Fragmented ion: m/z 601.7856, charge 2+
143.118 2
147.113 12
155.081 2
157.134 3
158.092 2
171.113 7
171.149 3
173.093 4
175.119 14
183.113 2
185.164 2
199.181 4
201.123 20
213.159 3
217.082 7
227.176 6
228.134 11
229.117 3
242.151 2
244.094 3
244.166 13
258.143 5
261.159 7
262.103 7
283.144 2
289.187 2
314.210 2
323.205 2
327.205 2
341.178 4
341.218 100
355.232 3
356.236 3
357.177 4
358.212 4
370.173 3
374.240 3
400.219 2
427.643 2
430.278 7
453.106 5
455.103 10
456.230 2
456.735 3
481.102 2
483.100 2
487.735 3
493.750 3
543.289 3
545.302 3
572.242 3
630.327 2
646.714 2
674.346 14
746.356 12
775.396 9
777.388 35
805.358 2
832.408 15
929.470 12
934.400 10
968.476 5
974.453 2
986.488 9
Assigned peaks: 175.12: y1 +R, 430.28: y4 +AAL, 545.30: y5 +D, 674.35: y6 +E, 775.40: y7 +T, 832.41: y8 +G, 929.47: y9 +P, 986.49: y10 +G, 493.75: y10^2+, 217.08: b2 +TD, 158.09: y1-NH3, 456.23: y9-H2O^2+, 968.48: y10-H2O, 456.74: y9-H2O^2+ 13C
Best match: TDGPGTEDAALR, near certain
Elemental formula: C48H79N15O21
Calculated monoisotopic mass: 1201.5575 Da
Precursor error: -0.7 ppm
Explained intensity: 23%
Source protein: Myosin phosphatase Rho-interacting protein (MPRIP, Q6WCQ1)
Precursor neutral mass: 1201.557 Da

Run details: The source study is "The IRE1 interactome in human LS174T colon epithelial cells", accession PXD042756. Sampled organism(s): Homo sapiens. For digestion, trypsin was used. Measurements were performed with Q Exactive as the instrument. Fragment peaks have been charge-reduced to 1+ wherever their charge could be determined.